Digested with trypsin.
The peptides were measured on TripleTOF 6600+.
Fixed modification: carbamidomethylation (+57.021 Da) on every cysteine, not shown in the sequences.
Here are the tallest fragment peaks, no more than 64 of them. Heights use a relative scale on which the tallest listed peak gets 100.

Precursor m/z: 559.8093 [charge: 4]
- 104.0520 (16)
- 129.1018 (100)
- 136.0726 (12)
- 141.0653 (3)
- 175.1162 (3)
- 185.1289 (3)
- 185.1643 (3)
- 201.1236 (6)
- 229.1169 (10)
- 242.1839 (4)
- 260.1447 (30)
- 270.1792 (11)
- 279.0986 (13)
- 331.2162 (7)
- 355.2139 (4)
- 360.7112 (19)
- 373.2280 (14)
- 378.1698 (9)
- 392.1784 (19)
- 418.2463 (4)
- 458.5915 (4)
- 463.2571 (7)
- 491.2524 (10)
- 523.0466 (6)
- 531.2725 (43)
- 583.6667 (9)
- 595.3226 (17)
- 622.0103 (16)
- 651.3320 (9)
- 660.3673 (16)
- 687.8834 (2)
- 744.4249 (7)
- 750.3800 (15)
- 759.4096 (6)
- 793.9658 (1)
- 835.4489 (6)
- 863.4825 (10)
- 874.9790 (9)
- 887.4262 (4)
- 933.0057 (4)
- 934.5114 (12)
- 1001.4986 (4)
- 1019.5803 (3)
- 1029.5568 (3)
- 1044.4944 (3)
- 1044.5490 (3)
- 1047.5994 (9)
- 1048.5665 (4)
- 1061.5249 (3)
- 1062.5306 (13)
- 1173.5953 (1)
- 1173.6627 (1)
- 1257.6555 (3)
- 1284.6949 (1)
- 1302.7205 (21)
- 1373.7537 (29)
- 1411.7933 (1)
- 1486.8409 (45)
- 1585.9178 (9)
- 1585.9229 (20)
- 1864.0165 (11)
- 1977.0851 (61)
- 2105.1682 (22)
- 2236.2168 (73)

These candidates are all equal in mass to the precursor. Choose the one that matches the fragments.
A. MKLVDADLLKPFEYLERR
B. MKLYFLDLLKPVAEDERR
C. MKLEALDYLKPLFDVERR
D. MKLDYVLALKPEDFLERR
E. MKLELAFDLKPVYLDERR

D
Looking at matched b and y ions, we get 8 for A, 8 for B, 10 for C, 24 for D and 8 for E.

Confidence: 0.99
Labelled peaks: {"104.0520": "immonium M", "175.1162": "y1", "185.1289": "internal-LA", "201.1236": "internal-LD-28", "229.1169": "internal-LD", "260.1447": "b2", "279.0986": "internal-DY", "331.2162": "y2", "355.2139": "b3-18", "360.7112": "y5(2+)", "373.2280": "b3", "378.1698": "internal-DYV", "458.5915": "y11(3+)", "491.2524": "internal-LDYV", "531.2725": "y8(2+)", "583.6667": "y14(3+)", "595.3226": "y9(2+)", "622.0103": "y15(3+)", "750.3800": "b6", "835.4489": "y6", "863.4825": "b7", "874.9790": "y14(2+)", "934.5114": "b8", "1044.4944": "y8-17", "1047.5994": "b9", "1061.5249": "y8", "1284.6949": "y10-18", "1302.7205": "y10", "1373.7537": "y11", "1486.8409": "y12", "1585.9178": "y13", "1864.0165": "y15", "1977.0851": "y16", "2105.1682": "y17", "2236.2168": "parent"}